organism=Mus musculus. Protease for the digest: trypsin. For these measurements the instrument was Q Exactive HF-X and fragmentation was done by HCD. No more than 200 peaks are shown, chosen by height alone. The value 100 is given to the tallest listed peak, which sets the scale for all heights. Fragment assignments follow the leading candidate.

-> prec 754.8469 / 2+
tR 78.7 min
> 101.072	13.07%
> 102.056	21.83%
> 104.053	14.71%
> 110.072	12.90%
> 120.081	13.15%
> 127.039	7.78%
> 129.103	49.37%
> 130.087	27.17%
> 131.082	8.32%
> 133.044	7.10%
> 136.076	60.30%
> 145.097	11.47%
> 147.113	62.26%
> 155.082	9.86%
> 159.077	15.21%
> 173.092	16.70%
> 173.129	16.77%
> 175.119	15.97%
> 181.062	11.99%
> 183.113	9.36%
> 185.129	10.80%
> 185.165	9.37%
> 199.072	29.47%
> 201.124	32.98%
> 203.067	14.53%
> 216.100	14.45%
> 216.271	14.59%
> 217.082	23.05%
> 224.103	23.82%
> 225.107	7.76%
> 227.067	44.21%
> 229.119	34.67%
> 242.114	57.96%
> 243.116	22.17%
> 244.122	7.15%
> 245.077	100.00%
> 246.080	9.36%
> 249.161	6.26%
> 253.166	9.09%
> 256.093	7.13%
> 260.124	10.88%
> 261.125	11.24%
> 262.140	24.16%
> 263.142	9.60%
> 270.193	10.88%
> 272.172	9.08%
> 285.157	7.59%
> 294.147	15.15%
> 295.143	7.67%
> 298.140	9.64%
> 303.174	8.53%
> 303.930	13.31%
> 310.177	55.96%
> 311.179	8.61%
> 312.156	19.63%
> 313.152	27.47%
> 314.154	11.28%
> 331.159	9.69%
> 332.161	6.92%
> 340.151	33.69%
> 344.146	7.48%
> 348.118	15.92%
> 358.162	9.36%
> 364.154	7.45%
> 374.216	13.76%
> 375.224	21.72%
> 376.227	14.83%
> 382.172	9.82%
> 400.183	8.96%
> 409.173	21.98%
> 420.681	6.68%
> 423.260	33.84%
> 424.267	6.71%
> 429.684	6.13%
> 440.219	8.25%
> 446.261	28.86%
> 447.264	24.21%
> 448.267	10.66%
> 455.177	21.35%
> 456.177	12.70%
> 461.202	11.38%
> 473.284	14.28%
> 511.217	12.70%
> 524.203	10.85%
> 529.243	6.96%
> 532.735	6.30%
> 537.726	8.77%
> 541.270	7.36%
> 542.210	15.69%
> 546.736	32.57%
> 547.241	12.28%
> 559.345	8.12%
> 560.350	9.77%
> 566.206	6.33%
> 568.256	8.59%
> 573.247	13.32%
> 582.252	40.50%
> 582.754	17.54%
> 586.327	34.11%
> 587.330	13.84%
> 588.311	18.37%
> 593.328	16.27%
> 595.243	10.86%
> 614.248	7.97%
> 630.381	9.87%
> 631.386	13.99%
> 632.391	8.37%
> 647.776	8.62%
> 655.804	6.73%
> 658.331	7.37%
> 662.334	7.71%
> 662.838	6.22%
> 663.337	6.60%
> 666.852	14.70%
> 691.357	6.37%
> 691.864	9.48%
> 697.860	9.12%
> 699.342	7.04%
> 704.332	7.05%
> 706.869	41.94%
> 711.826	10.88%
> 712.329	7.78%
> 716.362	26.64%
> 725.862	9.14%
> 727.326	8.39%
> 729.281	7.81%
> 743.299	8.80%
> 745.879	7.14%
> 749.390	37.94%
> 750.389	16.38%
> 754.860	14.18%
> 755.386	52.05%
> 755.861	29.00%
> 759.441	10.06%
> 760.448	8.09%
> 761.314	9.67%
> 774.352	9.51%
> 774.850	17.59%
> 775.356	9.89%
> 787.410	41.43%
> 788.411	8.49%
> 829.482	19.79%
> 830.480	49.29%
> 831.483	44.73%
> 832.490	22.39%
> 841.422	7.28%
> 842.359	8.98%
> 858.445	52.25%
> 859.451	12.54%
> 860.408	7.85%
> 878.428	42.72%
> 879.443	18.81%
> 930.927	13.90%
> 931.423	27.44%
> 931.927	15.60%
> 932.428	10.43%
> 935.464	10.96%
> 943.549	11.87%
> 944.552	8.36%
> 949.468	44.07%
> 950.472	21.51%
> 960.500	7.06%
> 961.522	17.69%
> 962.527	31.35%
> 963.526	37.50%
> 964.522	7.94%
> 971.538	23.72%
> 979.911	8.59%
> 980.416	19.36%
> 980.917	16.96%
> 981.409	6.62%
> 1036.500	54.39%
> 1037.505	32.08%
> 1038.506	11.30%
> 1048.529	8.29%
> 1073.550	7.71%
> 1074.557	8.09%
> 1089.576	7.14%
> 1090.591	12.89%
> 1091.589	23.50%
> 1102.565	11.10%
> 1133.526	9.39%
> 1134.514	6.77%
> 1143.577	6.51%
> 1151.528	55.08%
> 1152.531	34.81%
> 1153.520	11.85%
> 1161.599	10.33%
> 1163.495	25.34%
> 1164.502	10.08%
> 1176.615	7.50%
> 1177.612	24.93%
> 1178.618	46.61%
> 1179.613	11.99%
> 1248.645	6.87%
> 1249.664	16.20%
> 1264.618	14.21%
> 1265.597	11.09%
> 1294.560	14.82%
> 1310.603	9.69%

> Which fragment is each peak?
y1 147.113
y2 310.177
y3 423.260
y4 586.327
y5 749.390
y6 878.428
y7 949.468
y8 1036.500
y9 1151.528
y10 1264.618
b2 245.077
b3 358.162
y1-H2O 129.103
y1-NH3 130.087
y9-H2O 1133.526
b2-H2O 227.067
b3-H2O 340.151
b4-H2O 455.177
b5-H2O 542.210
a1 102.056
a2 217.082
internal DLD 344.146
internal YYL 440.219
internal EYY 456.177
immonium Y 136.076
b2 M+1 246.080
y2 M+1 311.179
y3 M+1 424.267
y4 M+1 587.330
y5 M+1 750.389
y7 M+1 950.472
y8 M+1 1037.505
y8 M+2 1038.506
y9 M+1 1152.531

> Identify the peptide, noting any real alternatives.
EDLDSAEYYLYK, 0.99
Likely interfering peptide: GTTASQMAQALALDK, charge 2, m/z 753.39; its peaks: b2 159.077, b3 260.124, y2 262.140, b4 331.159, y3 375.224, y4 446.261, y5 559.345, y6 630.381, y8 829.482